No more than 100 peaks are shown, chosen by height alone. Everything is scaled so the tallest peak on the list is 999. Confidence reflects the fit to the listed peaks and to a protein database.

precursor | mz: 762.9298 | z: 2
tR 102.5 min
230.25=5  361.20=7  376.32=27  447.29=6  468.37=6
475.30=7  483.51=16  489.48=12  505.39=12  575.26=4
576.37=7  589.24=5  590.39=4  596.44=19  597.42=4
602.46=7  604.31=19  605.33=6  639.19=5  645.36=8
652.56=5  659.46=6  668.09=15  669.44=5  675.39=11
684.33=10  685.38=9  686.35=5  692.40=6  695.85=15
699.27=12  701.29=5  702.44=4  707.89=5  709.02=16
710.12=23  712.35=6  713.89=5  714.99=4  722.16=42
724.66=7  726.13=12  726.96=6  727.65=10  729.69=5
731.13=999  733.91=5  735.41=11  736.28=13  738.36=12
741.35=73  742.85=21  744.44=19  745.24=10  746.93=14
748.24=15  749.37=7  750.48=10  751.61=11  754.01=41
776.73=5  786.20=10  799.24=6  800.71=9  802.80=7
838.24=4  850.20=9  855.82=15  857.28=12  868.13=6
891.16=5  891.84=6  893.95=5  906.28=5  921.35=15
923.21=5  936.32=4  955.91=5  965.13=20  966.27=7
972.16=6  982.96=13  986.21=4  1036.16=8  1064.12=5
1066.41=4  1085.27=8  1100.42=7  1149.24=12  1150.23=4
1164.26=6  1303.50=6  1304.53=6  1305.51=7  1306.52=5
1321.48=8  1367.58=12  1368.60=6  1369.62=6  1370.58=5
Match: (+229.16)-MNEATM(+15.99)LLK(+229.16) - 90%
Mods: a TMT 6/10/11-plex tag on the N-terminus, oxidation on M6 and a TMT 6/10/11-plex tag on K9 | Chemical formula: C60[13C]8H119N13[15N]2O19S2 | Calculated mass: 1523.8457 Da | Explained intensity: 3% | Source protein: Rho GTPase-activating protein 28 (ARHGAP28, Q9P2N2) | Species: Homo sapiens | Precursor neutral mass: 1523.845 Da | Residues whose order the peaks leave open: M1-L8
Assignments: 376.32 (y1), 754.01 (p-H2O^2+)

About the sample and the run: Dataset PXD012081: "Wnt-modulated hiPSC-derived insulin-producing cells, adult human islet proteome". The biological source of the sample is Homo sapiens. The sample: run type: fraction series; material: hiPSC-derived pancreatic endocrine cells and adult pancreatic islets (mixed in TMT pool); extract: basic pH reversed-phase peptide fraction. The digestion used trypsin. Instrument: Orbitrap Fusion; fragmentation: CID. Low-resolution MS/MS; allow 0.5 m/z on fragment masses.